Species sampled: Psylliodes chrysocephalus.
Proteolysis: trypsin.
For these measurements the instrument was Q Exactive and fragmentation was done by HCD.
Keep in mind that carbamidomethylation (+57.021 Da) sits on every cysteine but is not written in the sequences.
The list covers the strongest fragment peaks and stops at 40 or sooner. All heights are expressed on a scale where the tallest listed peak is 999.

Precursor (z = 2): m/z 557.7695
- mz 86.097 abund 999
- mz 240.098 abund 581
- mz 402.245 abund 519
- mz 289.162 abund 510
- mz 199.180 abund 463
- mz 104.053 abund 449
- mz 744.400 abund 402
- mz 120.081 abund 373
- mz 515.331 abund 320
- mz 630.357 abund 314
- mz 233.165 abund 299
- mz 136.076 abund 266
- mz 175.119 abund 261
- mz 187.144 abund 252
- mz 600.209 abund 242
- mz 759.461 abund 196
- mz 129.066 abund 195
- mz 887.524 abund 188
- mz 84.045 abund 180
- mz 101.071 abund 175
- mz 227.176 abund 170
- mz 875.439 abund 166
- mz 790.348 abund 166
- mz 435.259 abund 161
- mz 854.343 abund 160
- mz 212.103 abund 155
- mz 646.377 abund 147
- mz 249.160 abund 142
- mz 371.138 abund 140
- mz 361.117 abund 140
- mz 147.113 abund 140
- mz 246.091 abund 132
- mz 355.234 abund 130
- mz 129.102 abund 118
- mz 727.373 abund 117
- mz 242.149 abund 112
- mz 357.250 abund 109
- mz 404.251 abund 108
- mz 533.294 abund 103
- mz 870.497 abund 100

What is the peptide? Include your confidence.
  [Gln->pyro-Glu]-QQMNDLLNR (99%)

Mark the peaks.
a1 84.045 | Imm-L/I 86.097 | Imm-Q 101.071 | Imm-M 104.053 | y1 175.119 | int LL-CO 199.180 | a2 212.103 | int LL 227.176 | b2 240.098 | int MN 246.091 | y2 289.162 | int MND 361.117 | b3 371.138 | y3 402.245 | y4 515.331 | b5 600.209 | y5 630.357 | y6-NH3 727.373 | y6 744.400 | y7 875.439

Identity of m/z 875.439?
The ion y7 gives the peak at m/z 875.439; it corresponds to the last 7 residues (MNDLLNR), charge 1+.

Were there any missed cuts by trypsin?
None were missed.